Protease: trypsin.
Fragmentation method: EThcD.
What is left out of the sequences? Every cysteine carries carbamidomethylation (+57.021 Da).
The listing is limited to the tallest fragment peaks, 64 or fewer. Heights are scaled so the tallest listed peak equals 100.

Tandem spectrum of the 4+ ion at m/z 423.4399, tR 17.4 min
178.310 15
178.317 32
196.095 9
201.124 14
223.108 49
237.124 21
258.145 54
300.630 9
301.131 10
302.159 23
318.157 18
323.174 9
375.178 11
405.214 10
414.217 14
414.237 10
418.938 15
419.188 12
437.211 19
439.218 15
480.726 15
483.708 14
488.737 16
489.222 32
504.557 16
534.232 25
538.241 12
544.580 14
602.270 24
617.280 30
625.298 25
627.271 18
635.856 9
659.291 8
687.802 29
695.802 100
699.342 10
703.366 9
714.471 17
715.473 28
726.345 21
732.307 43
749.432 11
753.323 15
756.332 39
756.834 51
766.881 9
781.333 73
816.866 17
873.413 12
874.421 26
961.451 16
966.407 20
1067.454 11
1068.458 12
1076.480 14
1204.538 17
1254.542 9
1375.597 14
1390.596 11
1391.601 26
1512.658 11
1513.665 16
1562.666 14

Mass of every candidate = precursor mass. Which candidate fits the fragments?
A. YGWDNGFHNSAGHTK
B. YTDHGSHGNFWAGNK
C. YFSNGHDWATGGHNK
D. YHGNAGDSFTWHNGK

D = YHGNAGDSFTWHNGK.

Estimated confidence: secure
Peak identities: 488.737 y8++; 302.159 z3+ +NGK; 439.218 z4+ +H; 625.298 z5+ +W; 726.345 z6+ +T; 873.413 z7+ +F; 437.211 z7++; 480.726 z8++ +S; 538.241 z9++ +D; 602.270 z11++ +AG; 659.291 z12++ +N; 687.802 z13++ +G; 756.332 z14++ +H; 504.557 z14+++; 301.131 b2+ +YH; 300.630 b6++; 318.157 c2+ +YH; 375.178 c3+ +G; 489.222 c4+ +N; 617.280 c6+ +AG; 732.307 c7+ +D; 966.407 c9+ +SF; 483.708 c9++; 1067.454 c10+ +T; 534.232 c10++; 627.271 c11++ +W; 781.333 c14++ +HNG; 874.421 z7+H+; 961.451 z8+H+; 1076.480 z9+H+; 1204.538 z11+H+; 1375.597 z13+H+; 1512.658 z14+H+; 418.938 precursor-H2O++++; 419.188 precursor-NH3++++; 756.834 z14++ isotope; 1068.458 c10+ isotope; 1513.665 z14+H+ isotope